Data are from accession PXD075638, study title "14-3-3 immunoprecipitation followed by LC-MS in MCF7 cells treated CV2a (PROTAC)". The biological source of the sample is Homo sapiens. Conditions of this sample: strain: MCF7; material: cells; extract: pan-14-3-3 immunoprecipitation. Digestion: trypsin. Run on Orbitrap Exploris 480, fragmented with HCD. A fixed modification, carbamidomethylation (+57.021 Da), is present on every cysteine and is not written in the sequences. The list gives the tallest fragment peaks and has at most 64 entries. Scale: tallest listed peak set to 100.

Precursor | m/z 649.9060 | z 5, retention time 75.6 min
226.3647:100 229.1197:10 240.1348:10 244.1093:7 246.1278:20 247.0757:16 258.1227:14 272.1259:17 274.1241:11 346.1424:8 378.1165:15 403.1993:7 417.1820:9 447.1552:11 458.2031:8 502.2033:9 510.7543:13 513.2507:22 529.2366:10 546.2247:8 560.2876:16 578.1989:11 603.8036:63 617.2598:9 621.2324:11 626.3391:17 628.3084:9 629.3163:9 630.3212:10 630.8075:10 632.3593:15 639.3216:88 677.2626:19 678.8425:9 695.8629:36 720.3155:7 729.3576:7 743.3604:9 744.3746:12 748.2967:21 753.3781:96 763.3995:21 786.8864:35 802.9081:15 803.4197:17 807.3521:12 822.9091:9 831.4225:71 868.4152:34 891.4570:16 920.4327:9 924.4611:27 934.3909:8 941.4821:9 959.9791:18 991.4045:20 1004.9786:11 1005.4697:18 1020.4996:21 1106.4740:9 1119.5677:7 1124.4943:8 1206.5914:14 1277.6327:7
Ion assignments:
  720.3155 y5
  807.3521 y6 +S
  920.4327 y7 +L
  629.3163 y10 2+ +SHL
  678.8425 y11 2+ +V
  743.3604 y12 2+ +E
  786.8864 y13 2+ +S
  868.4152 y14 2+ +Y
  1004.9786 y16 2+ +CL
  1124.4943 b9
  240.1348 b2-H2O
  403.1993 b3-H2O
  628.3084 b5-H2O
  729.3576 b6-H2O
  1106.4740 b9-H2O
Best hit: EKYPQTFDDICLYSEVSHLLSHCTFR
How sure: 90%
Modifications: only the fixed ones
Formula: C144H213N37O45S2
Calculated monoisotopic mass: 3244.4958 Da
Error: -0.7 ppm
Bonds covered: 10 of 25
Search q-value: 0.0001
Protein: Rapamycin-insensitive companion of mTOR (RICTOR, Q6R327)
Residues: 1641-1666
Observed mass: 3244.494 Da
Probable second peptide in the scan: AEMDMVAWGVDLASVEQHINSHR (4+, m/z 649.56): b4 447.1552, y4 513.2507, y5 626.3391, b6 677.2626, b7 748.2967, y6 763.3995, y7 891.4570, b9 991.4045, y8 1020.4996, y9 1119.5677, y10 1206.5914, y11 1277.6327